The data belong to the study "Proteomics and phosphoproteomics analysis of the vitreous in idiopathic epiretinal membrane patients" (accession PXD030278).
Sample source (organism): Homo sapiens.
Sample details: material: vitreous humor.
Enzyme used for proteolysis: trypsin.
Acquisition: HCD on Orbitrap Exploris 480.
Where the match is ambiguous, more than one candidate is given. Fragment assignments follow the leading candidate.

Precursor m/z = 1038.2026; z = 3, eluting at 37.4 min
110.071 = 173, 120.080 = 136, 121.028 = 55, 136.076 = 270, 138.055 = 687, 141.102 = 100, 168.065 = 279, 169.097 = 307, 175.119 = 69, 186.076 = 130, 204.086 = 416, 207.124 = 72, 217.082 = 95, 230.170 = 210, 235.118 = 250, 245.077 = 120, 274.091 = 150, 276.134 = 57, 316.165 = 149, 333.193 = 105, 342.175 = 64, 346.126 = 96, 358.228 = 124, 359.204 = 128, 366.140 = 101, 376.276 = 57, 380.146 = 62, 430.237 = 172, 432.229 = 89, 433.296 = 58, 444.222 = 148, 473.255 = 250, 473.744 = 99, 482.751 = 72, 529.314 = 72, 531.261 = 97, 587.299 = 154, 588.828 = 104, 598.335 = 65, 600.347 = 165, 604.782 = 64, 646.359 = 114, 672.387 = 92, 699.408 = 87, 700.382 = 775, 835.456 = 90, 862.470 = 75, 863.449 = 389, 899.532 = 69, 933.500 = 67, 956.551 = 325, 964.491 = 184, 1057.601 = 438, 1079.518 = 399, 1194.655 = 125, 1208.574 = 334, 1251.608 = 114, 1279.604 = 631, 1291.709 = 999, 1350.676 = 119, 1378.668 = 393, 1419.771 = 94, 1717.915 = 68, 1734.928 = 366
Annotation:
175.12: y1 +R
359.20: y3 +PS
430.24: y4 +A
529.31: y5 +V
600.35: y6 +A
699.41: y7 +V
899.53: y9 +SL
956.55: y10 +G
1057.60: y11 +T
1194.66: y12 +H
1291.71: y13 +P
646.36: y13++
1419.77: y14 +Q
1734.93: y17 +PAF
358.23: b1 +[TMT6plex]-Q
473.26: b2 +D
587.30: b4 +GG
700.38: b5 +L
863.45: b6 +Y
964.49: b7 +T
1079.52: b8 +D
1208.57: b9 +E
1279.60: b10 +A
1378.67: b11 +V
342.18: y3-NH3
588.83: y12-H2O++
1717.92: y17-NH3
672.39: a5
835.46: a6
1251.61: a10
1350.68: a11
141.10: PA-CO internal
169.10: PA internal
207.12: PH-CO internal
217.08: TD internal
235.12: PH internal
245.08: DE internal
276.13: FQ internal
316.17: PAF internal
346.13: TDE internal
380.15: YTD internal
444.22: PAFQ internal
110.07: H immonium
120.08: F immonium
136.08: Y immonium
230.17: intact tag
Peptide: [TMT6plex]-QDGGLYTDEAVPAFQPHTGSLVAVAPSR
Confidence: 0.99
Modifications: a TMT 6/10/11-plex tag on the N-terminus; Molecular formula: C135[13C]4H215N36[15N]O44; Precursor mass error: +1.0 ppm; Species: Homo sapiens